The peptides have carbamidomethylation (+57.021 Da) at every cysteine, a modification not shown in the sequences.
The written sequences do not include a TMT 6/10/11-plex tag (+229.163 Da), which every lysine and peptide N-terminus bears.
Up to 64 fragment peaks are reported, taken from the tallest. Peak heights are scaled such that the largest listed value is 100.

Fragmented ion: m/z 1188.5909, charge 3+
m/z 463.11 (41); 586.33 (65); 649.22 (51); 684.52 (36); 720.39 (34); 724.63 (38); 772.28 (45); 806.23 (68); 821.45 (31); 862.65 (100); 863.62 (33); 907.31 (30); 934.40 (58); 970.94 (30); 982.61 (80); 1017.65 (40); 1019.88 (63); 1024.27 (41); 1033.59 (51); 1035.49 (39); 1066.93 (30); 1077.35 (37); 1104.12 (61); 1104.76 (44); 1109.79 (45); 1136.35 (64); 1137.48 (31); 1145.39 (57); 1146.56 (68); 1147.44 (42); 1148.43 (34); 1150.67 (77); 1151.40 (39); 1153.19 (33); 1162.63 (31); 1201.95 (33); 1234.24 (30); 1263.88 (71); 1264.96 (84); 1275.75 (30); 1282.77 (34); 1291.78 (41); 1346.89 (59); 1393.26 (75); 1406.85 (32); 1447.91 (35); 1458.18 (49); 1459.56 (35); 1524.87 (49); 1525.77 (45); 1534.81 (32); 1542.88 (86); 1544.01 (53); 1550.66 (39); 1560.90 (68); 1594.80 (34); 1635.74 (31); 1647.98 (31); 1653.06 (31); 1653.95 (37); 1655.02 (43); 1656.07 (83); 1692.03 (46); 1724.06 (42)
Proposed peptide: AGQYDGLVELATICALCNDSSLDFNETK as its M+1 isotope [50%]; alternatively AGQYDGLVELATICALCN[+0.9840]DSSLDFNETK [30%]; alternatively anything else [20%]
Source protein: Sarcoplasmic/endoplasmic reticulum calcium ATPase 1 (Atp2a1, Q8R429)
Measured neutral mass: 3562.751 Da (M+1 peak)
Peak assignments (top candidate):
m/z 463.11 (41) none; 586.33 (65) none; 649.22 (51) none; 684.52 (36) none; 720.39 (34) y4; 724.63 (38) none; 772.28 (45) none; 806.23 (68) none; 821.45 (31) b6; 862.65 (100) none; 863.62 (33) none; 907.31 (30) none; 934.40 (58) b7; 970.94 (30) none; 982.61 (80) y6; 1017.65 (40) none; 1019.88 (63) none; 1024.27 (41) none; 1033.59 (51) b8; 1035.49 (39) none; 1066.93 (30) none; 1077.35 (37) none; 1104.12 (61) none; 1104.76 (44) none; 1109.79 (45) none; 1136.35 (64) none; 1137.48 (31) none; 1145.39 (57) none; 1146.56 (68) none; 1147.44 (42) none; 1148.43 (34) none; 1150.67 (77) none; 1151.40 (39) none; 1153.19 (33) none; 1162.63 (31) b9; 1201.95 (33) none; 1234.24 (30) b21^2; 1263.88 (71) none; 1264.96 (84) none; 1275.75 (30) b10; 1282.77 (34) none; 1291.78 (41) none; 1346.89 (59) b11; 1393.26 (75) none; 1406.85 (32) none; 1447.91 (35) b12; 1458.18 (49) y24^2; 1459.56 (35) none; 1524.87 (49) none; 1525.77 (45) none; 1534.81 (32) none; 1542.88 (86) none; 1544.01 (53) none; 1550.66 (39) none; 1560.90 (68) b13; 1594.80 (34) none; 1635.74 (31) none; 1647.98 (31) none; 1653.06 (31) none; 1653.95 (37) none; 1655.02 (43) none; 1656.07 (83) none; 1692.03 (46) none; 1724.06 (42) none

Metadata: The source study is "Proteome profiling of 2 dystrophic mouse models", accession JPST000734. Sample origin: Mus musculus. Conditions of this sample: strain: C57BL/6 background; material: tibialis anterior muscle; health: mixed: healthy and Duchenne muscular dystrophy models; time: 80 weeks of age; multiplexed genotypes: wild type, mdx, mdx52 (3 mice each). Proteolytic enzyme: trypsin. The spectra come from Q Exactive, and fragmentation was by CID. Fragment masses are of low resolution, good to about 0.5 m/z.